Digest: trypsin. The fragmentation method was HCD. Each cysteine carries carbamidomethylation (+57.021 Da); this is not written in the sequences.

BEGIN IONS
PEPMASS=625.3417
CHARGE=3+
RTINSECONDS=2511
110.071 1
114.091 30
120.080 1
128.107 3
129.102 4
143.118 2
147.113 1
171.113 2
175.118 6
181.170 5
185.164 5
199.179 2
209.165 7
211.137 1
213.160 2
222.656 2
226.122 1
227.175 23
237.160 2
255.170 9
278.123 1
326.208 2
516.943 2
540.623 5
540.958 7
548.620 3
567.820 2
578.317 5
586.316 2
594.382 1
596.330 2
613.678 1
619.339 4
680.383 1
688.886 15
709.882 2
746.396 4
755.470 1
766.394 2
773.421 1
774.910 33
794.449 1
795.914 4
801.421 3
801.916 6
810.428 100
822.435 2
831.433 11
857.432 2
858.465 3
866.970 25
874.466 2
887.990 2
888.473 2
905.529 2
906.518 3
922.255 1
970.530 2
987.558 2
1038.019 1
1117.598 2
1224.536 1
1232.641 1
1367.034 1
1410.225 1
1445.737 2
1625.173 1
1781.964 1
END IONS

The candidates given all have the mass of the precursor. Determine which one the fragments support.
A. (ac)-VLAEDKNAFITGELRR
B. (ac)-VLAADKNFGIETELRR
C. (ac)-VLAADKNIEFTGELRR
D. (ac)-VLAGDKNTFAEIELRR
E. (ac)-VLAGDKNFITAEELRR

It is E, (ac)-VLAGDKNFITAEELRR.

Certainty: confident
Fragment assignments:
a1: 114.091
imm F: 120.080
y1: 175.118
y3 2+: 222.656
a2: 227.175
b2-H2O: 237.160
b2: 255.170
b3: 326.208
y13 3+: 516.943
y14 3+: 540.623
y14 3+ isotope: 540.958
y9 2+: 567.820
b11-NH3 2+: 578.317
precursor-H2O 3+: 619.339
y11-NH3 2+: 680.383
y11 2+: 688.886
y12 2+: 746.396
y13-NH3 2+: 766.394
y6: 773.421
y13 2+: 774.910
y14-H2O 2+: 801.421
y14-NH3 2+: 801.916
y14 2+: 810.428
y7-NH3: 857.432
y15-NH3 2+: 858.465
y15 2+: 866.970
y7: 874.466
y8-NH3: 970.530
y8: 987.558
y9-NH3: 1117.598